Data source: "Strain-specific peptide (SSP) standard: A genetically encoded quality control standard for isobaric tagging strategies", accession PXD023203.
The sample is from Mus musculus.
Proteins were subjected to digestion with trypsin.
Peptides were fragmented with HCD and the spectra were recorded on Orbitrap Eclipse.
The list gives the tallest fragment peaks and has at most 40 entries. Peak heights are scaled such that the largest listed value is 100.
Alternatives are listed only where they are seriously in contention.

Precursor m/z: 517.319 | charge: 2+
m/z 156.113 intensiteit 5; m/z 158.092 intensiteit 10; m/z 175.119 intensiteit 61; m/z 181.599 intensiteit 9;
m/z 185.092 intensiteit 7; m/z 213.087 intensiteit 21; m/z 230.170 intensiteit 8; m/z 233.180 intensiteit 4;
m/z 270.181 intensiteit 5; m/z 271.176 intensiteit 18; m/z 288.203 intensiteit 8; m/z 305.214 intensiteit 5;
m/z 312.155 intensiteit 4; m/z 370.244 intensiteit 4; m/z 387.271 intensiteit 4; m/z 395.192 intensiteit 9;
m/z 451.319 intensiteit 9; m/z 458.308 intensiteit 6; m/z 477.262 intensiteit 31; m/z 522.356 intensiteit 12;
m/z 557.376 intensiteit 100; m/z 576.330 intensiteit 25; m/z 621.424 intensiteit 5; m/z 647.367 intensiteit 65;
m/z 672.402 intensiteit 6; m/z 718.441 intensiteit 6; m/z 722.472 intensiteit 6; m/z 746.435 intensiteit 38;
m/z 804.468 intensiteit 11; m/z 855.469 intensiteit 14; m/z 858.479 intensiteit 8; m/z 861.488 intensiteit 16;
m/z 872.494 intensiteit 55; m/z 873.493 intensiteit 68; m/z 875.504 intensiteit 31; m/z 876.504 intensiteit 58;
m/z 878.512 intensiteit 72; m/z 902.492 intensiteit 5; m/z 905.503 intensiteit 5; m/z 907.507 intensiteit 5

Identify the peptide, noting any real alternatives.
(+304.21)-GDVAVIR 0.99

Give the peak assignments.
y1	175.119
y2	288.203
y3	387.271
y4	458.308
y5	557.376
y6	672.402
b2	477.262
b3	576.330
b4	647.367
b5	746.435
y1-NH3	158.092
y2-NH3	271.176
y3-NH3	370.244
a5	718.441
VAV internal	270.181
cleaved tag	305.214

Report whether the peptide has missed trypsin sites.
None present.

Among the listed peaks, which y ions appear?
y1, y2, y3, y4, y5 and y6.

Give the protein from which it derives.
Trifunctional enzyme subunit alpha, mitochondrial (Hadha, Q8BMS1), residues 47 to 53.

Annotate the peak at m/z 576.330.
m/z 576.330, ion b3, the first 3 residues (GDV), charge 1+.